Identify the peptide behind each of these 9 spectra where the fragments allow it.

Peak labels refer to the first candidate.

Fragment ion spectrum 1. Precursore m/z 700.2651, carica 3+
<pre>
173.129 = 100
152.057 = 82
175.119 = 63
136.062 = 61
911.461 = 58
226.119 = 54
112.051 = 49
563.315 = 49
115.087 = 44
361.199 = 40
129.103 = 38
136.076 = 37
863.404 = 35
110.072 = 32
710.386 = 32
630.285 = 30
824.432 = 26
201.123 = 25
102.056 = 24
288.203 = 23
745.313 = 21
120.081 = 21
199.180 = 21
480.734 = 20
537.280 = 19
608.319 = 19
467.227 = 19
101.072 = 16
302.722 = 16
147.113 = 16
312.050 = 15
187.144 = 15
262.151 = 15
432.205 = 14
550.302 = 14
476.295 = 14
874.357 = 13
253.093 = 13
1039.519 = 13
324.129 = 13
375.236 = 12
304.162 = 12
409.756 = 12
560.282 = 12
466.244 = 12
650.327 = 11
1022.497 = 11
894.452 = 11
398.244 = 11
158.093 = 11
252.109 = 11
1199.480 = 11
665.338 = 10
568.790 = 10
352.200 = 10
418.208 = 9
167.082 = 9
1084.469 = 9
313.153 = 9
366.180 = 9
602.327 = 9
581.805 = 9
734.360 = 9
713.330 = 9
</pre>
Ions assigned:
m/z 175.119: y1 +R
m/z 304.162: y2 +E
m/z 467.227: y3 +Y
m/z 630.285: y4 +Y
m/z 745.313: y5 +D
m/z 874.357: y6 +E
m/z 550.302: b5
m/z 158.093: y1-NH3
m/z 199.180: a2
m/z 102.056: imm. E
m/z 110.072: imm. H
m/z 136.076: imm. Y
Top hit: ILDHAPS(ph)S(ph)DEEDYYER
Assignment confidence: fairly high
Modified residues: phosphorylation on S7 and phosphorylation on S8
Formula: C83H121N21O39P2
Matched intensity: 20%
Cleavages seen: 7 of 15
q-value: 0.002

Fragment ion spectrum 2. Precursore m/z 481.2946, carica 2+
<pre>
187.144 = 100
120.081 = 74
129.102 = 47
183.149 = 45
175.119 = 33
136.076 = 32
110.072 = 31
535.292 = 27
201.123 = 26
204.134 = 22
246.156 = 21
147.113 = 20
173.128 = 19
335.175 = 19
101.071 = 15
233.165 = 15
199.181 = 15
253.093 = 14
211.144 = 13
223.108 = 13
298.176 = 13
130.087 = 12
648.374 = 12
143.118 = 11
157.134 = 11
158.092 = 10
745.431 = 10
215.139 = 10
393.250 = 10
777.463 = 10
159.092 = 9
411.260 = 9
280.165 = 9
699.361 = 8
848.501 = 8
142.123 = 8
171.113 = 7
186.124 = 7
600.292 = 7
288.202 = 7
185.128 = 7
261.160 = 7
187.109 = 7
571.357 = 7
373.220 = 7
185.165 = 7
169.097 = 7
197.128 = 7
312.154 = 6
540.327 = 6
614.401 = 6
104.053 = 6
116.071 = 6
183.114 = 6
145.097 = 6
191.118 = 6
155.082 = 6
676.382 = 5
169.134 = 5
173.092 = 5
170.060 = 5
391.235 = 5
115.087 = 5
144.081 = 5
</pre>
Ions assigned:
m/z 175.119: y1 +R
m/z 288.202: y2 +I
m/z 648.374: y6
m/z 201.123: b2 +TV
m/z 158.092: y1-NH3
m/z 183.114: b2-H2O
m/z 173.128: a2
m/z 120.081: imm. F
Top hit: TVLGGFVIR
Assignment confidence: low
Runners-up: SLLLM(ox)QLK (very low)

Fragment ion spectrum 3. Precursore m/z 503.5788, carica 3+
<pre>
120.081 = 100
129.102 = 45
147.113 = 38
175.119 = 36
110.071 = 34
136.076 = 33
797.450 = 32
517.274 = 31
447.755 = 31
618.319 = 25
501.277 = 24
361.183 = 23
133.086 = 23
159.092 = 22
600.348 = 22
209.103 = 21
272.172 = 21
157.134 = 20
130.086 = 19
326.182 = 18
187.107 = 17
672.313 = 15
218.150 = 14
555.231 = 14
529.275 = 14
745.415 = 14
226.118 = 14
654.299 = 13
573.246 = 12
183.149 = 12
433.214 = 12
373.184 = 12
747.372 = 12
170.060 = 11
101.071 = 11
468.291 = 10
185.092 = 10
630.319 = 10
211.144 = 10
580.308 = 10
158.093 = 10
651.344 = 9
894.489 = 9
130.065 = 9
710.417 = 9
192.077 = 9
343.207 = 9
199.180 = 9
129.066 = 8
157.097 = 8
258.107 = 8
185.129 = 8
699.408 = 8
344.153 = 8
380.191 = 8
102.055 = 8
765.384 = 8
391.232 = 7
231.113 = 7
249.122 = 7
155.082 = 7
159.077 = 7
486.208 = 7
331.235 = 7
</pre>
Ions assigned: -
Top hit: no reliable match

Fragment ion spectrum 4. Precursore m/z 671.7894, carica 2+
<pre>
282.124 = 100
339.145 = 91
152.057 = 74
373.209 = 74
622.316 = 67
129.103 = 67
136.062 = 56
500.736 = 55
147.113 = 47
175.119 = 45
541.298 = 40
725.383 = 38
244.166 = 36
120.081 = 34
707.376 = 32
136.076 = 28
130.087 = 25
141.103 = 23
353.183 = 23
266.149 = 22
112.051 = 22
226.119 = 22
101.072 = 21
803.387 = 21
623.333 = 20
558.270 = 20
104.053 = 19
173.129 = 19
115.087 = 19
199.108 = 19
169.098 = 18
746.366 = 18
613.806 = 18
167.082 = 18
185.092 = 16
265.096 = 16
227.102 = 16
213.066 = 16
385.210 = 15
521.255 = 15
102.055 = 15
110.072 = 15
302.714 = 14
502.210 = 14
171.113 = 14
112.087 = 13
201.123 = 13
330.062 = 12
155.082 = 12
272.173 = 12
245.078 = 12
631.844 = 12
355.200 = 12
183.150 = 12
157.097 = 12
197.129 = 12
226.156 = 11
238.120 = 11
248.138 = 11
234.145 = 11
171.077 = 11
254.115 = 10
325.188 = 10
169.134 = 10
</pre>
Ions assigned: -
Top hit: unidentified

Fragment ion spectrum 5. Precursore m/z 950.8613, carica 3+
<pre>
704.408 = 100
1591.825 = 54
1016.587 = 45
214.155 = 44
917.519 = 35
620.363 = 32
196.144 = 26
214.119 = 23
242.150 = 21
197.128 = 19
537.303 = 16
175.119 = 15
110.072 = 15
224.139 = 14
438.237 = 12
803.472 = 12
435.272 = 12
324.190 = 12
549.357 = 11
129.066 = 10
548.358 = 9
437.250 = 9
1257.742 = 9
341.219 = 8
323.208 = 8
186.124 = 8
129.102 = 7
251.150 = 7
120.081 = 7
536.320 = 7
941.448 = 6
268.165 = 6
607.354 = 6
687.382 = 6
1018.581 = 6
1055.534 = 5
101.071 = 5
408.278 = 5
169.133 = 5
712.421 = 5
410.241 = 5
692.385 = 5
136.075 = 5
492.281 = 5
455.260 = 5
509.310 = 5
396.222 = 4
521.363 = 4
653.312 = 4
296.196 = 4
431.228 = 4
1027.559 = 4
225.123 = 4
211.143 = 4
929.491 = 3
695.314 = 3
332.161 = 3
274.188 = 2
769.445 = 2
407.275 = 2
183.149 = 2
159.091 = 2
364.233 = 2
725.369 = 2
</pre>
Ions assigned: -
Top hit: not identified

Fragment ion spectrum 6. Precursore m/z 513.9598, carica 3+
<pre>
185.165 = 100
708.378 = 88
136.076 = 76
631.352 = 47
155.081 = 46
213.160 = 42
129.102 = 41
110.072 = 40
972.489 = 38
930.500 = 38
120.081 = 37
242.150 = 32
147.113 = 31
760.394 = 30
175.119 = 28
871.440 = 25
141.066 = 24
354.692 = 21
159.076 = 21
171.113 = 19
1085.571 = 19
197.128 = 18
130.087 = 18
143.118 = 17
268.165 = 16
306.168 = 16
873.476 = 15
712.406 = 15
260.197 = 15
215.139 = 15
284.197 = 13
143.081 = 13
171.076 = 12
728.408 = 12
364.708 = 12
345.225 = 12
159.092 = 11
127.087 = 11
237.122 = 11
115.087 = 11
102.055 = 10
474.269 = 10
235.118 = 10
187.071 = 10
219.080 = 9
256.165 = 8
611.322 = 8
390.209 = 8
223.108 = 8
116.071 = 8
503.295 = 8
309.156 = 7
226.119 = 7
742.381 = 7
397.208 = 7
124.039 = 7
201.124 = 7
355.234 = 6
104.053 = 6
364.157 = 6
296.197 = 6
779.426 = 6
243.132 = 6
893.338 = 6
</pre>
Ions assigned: -
Top hit: not identified

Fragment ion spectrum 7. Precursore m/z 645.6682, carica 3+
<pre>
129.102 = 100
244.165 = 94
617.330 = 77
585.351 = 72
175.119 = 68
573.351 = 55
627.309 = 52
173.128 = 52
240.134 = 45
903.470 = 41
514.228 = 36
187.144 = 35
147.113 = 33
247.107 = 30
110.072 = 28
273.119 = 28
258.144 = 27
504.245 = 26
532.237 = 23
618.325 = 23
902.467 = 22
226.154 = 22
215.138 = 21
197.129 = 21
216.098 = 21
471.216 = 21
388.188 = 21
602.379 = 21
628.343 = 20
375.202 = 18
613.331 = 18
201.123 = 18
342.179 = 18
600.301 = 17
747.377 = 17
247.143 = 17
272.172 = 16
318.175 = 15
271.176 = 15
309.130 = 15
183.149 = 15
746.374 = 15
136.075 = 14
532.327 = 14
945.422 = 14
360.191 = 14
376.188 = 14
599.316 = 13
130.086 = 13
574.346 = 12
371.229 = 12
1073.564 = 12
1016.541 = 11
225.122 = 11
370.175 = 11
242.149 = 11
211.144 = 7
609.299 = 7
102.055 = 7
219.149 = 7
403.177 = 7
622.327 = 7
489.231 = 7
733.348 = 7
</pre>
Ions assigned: -
Top hit: unidentified

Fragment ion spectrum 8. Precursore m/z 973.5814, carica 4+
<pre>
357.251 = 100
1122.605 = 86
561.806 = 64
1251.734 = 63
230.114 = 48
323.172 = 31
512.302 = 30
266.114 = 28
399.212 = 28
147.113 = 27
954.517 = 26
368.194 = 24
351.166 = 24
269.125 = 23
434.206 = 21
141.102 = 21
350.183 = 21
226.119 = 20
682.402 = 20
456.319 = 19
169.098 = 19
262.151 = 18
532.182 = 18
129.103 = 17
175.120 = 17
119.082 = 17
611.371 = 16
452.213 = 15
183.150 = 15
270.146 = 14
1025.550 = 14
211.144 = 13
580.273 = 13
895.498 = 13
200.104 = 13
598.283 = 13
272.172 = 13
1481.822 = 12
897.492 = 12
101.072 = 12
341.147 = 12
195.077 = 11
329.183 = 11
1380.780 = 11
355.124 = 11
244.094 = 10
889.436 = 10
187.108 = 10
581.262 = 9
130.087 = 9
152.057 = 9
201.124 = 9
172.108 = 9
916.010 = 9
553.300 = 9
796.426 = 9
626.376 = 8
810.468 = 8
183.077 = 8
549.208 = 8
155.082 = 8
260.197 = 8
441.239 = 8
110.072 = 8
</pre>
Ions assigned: -
Top hit: no reliable match

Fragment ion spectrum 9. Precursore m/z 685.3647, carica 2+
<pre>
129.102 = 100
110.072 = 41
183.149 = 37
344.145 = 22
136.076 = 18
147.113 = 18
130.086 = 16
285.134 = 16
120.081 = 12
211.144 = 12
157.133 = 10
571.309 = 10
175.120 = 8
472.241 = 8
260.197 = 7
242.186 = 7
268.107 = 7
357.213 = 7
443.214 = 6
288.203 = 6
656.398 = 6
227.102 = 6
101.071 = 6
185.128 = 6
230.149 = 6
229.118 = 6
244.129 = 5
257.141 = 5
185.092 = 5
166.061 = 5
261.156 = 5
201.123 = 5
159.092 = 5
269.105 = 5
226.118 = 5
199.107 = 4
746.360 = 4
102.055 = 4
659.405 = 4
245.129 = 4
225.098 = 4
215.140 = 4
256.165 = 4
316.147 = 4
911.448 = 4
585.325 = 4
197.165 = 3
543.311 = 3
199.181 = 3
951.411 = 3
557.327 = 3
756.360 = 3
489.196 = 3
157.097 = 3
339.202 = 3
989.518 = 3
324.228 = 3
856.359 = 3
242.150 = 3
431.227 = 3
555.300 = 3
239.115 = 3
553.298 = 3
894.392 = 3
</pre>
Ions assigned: -
Top hit: unassigned

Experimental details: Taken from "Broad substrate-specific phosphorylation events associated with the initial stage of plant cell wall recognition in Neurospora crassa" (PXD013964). Biological source: Neurospora crassa. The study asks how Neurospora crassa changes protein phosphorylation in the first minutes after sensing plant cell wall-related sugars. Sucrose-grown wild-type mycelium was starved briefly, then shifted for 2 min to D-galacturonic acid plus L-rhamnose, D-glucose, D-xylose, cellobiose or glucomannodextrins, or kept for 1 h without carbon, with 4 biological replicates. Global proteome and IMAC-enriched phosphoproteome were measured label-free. Proteolysis was carried out with trypsin. The mass spectrometer was Q Exactive.